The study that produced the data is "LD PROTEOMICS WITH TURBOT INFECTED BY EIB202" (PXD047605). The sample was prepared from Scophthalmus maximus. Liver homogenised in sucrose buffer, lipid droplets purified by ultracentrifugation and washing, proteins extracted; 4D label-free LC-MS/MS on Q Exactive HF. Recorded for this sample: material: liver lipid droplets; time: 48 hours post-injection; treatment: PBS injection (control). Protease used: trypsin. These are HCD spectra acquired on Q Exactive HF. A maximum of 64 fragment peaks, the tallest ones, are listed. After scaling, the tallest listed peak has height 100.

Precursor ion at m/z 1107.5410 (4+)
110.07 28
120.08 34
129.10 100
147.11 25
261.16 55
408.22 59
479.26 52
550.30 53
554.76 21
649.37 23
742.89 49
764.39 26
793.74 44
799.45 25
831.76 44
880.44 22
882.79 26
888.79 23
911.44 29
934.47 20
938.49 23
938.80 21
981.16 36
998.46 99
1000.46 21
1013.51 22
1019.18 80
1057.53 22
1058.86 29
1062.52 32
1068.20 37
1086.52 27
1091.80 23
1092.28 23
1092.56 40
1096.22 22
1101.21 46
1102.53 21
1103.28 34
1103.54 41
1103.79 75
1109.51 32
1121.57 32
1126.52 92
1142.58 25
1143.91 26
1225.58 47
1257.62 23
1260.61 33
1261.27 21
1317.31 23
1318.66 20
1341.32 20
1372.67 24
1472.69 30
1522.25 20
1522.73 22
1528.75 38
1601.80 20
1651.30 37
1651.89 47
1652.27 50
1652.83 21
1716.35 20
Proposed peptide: KLQIGC(+57.02)VVEDDKVGTDLLEEHITAFEDFVQSM(+15.99)DVAAFNK
Conf.: 0.99
Mods: carbamidomethylation on C6 and oxidation on M32; Monoisotopic mass: 4426.1349 Da; Share of listed intensity explained: 66%; Backbone bonds with an ion: 19 of 38; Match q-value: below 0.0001; Protein match: Elongation factor 1-beta (eef1b2, A0A2U9AV55); Neutral mass: 4426.135 Da
Ions assigned: 110.07 (imm H) | 120.08 (imm F) | 129.10 (y1-H2O) | 147.11 (y1) | 261.16 (y2) | 408.22 (y3) | 479.26 (y4) | 550.30 (y5) | 554.76 (y10-H2O²⁺) | 649.37 (y6) | 742.89 (b13²⁺) | 764.39 (y7) | 793.74 (b21³⁺) | 799.45 (b7) | 888.79 (b24³⁺) | 911.44 (y8) | 934.47 (y9-CH4SO) | 998.46 (y9) | 1019.18 (b27³⁺) | 1057.53 (y28³⁺) | 1062.52 (y10-CH4SO) | 1068.20 (b28³⁺) | 1101.21 (b29³⁺) | 1103.28 (precursor-NH3⁴⁺) | 1103.54 (precursor-NH3⁴⁺+i) | 1103.79 (precursor-NH3⁴⁺+2i) | 1109.51 (y10-NH3) | 1121.57 (b20²⁺) | 1126.52 (y10) | 1142.58 (b10) | 1143.91 (b30³⁺) | 1225.58 (y11) | 1257.62 (b11) | 1372.67 (y12) | 1601.80 (b28²⁺) | 1651.30 (b29²⁺)